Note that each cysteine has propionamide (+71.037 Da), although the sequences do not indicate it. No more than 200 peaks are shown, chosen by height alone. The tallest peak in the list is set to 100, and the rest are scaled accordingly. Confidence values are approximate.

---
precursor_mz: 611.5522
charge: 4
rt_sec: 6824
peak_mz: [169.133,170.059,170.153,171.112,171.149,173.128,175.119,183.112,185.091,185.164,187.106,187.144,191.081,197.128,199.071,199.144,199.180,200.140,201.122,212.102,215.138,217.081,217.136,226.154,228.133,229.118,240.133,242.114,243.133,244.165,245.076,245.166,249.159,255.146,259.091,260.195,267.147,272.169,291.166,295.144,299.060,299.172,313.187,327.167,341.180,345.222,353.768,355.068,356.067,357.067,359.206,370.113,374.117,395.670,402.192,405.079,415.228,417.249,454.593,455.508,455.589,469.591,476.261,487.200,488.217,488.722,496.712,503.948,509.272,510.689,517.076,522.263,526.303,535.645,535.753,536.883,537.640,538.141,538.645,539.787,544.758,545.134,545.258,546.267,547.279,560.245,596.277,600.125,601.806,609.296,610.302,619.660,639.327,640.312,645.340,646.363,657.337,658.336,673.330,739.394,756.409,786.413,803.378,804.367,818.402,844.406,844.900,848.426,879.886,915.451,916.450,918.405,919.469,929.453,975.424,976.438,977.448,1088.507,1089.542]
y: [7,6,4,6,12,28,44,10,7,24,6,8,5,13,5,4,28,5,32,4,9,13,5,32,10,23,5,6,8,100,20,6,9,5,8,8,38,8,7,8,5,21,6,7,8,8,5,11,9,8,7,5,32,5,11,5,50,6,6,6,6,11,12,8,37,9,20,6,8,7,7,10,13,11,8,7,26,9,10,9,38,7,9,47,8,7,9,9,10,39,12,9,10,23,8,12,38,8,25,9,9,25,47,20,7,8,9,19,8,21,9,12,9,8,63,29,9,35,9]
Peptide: QVLGQMVIDEELLGDGHSYSPR [firm, 99%]
Mods: none
Calculated mass: 2442.1849 Da
Bonds covered: 13 of 21
Source protein: Proteasome subunit beta type-4 (PSMB4, P28070)
Precursor neutral mass: 2442.180 Da
Stretches of unproven order: Q1-V2, L3-Q5, I8-L12, G16-H17
Ions assigned:
- 975.424: y9
- 803.378: y7
- 175.119: y1
- 609.296: y5
- 657.337: b6
- 544.758: y10 2+
- 488.217: y9 2+
- 1088.507: y10
- 374.117: DEE internal
- 640.312: b6-NH3
- 299.172: LGQ internal
- 526.303: b5
- 610.302: y5 13C
- 918.405: y8
- 402.192: y7 2+
- 228.133: b2
- 522.263: y4
- 639.327: b6-H2O
- 488.722: y9 2+ 13C
- 756.409: b7
- 545.258: y10 2+ 13C
- 272.169: y2
- 487.200: IDEE internal
- 658.336: b6 13C
- 509.272: b5-NH3
- 844.406: y15 2+
- 535.753: y10-H2O 2+
- 359.206: y3
- 200.140: a2
- 255.146: y2-NH3

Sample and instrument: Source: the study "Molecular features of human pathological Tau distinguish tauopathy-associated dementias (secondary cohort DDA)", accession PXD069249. This one is from Homo sapiens. Conditions of this sample: material: brain tissue, Brodmann area 39; extract: sarkosyl-insoluble fraction; clinical group: corticobasal degeneration. Peptides were generated by digestion with trypsin. Mass spectrometer Q Exactive HF, fragmentation HCD.